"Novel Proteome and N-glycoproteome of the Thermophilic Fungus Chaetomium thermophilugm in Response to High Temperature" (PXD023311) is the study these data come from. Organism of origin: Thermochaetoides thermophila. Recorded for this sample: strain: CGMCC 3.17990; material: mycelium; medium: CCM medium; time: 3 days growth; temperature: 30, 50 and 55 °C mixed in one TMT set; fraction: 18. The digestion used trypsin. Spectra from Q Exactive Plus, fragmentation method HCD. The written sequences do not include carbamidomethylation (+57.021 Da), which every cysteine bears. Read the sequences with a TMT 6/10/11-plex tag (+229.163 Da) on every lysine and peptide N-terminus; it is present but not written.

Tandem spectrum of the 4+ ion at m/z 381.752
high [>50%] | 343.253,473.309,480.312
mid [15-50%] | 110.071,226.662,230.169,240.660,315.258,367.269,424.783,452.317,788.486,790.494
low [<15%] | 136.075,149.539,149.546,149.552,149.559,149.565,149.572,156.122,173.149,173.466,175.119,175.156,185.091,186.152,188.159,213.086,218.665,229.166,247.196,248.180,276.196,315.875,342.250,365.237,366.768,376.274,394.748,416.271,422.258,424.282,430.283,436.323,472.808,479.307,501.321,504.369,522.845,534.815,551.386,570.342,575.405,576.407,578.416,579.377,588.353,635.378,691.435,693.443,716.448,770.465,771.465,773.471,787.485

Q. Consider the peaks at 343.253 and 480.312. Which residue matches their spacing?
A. Gap of 137.059 observed, consistent with residue mass 137.059 for histidine (H).

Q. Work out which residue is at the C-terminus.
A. Lysine, K.

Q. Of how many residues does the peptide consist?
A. Number of residues: 7.

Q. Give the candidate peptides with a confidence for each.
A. LHVPDKK (very high)

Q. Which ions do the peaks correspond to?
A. 110.071 -> imm(H), 185.091 -> internal-PD-CO, 213.086 -> internal-PD, 230.169 -> cleaved tag, 240.660 -> b2²⁺, 315.258 -> a1, 315.875 -> y4³⁺, 343.253 -> b1, 367.269 -> y2²⁺, 376.274 -> y1, 416.271 -> y3-NH3²⁺, 424.783 -> y3²⁺, 452.317 -> a2, 473.309 -> y4²⁺, 480.312 -> b2, 522.845 -> y5²⁺, 551.386 -> a3, 570.342 -> internal-PDK, 579.377 -> b3

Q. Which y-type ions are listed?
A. y1, y2, y3, y4 and y5.

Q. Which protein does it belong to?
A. ATP dependent RNA helicase (Dob1)-like protein (CTHT_0001850, G0RZ64, Chaetomium thermophilum), residues 792 to 798.